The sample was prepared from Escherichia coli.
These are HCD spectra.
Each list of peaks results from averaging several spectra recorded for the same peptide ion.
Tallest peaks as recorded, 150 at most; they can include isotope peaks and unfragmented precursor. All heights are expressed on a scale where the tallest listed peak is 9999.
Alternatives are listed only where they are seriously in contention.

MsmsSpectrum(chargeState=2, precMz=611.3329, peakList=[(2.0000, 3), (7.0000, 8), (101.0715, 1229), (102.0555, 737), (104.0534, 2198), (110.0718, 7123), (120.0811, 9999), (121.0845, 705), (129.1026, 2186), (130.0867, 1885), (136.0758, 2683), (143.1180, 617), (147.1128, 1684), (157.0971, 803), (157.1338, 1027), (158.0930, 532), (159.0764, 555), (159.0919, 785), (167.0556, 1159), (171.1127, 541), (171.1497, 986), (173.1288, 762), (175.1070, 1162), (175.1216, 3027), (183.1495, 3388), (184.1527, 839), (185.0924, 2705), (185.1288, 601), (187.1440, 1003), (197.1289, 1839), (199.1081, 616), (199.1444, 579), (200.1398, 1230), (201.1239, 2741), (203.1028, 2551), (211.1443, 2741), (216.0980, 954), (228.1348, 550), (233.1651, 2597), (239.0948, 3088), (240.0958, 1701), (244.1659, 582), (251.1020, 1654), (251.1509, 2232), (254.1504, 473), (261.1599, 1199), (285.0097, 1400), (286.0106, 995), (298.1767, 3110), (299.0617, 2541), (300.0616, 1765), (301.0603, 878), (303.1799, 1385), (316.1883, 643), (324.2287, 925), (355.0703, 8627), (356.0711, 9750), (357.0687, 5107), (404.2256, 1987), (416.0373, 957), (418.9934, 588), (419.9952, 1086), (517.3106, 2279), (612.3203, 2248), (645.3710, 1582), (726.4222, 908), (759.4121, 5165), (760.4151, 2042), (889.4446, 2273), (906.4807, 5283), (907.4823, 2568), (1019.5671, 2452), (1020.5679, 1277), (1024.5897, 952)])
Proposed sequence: TTLFNQLTGAR (confidence 0.99)
Molecular formula: C53H88N16O17; Share of listed intensity explained: 36%
Interpreted peaks: 101.0715 imm. Q, 120.0811 imm. F, 121.0845 imm. F 13C, 158.0930 y1-NH3, 175.1070 a2, 175.1216 y1, 185.0924 b2-H2O, 203.1028 b2, 298.1767 b3-H2O, 303.1799 y3, 316.1883 b3, 404.2256 y4, 517.3106 y5, 645.3710 y6, 759.4121 y7, 760.4151 y7 13C, 889.4446 y8-NH3, 906.4807 y8, 907.4823 y8 13C, 1019.5671 y9, 1020.5679 y9 13C